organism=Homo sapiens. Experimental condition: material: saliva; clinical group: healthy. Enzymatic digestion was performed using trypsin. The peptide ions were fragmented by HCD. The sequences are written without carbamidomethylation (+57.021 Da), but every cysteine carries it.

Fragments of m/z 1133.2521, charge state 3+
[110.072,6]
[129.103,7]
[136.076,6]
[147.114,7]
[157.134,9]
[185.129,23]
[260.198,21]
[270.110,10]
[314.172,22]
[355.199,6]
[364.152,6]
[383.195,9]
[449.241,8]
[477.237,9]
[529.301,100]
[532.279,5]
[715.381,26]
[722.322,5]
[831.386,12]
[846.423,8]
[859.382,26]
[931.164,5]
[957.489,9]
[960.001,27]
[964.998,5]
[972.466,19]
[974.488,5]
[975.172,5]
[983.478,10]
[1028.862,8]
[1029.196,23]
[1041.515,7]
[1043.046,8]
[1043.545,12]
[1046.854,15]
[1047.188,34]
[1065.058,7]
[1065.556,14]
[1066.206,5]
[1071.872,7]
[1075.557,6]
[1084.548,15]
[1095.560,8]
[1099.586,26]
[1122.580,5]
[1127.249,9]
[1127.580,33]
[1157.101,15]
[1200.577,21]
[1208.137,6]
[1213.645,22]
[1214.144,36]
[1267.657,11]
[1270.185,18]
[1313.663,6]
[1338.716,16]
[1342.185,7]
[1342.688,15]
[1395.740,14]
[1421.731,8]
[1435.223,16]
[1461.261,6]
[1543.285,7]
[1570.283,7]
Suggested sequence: IAEYMNHLIDIGVAGFRLDASKHMWPGDIK
How sure: 0.50
Also possible: IAEYMNHLIDIGVAGFRIDASKHMWPGDIK - 0.50
Neutral mass: 3396.734 Da
Peak identities under the best match: y5 529.301, y22++ 13C 1214.144, precursor-NH3+++ 1127.580, b7 859.382, y20++ 1099.586, y6 715.381, b2 185.129, y27+++ 13C 1029.196, b3 314.172, y22++ 1213.645, b10 1200.577, y2 260.198, b8 972.466, y23++ 1270.185, b25++ 1435.223, y24++ 1338.716, y21++ 1157.101, b24++ 13C 1342.688, y25++ 1395.740, b19++ 13C 1065.556, a7 831.386, y19++ 13C 1043.545, b23-H2O++ 1267.657, int PGD 270.110, y8 983.478, a2 157.134, precursor-H2O+++ 1127.249, b4 477.237, int PGDI 383.195, y7 846.423, y29+++ 1095.560, y27+++ 1028.862, a4 449.241, y19++ 1043.046, b24++ 1342.185, y28+++ 1071.872, y1 147.114, b19++ 1065.058, y1-H2O 129.103, imm. Y 136.076, int AEY 364.152, b22++ 1208.137, y26++ 1461.261, imm. H 110.072, b11 1313.663, b6 722.322, y17++ 964.998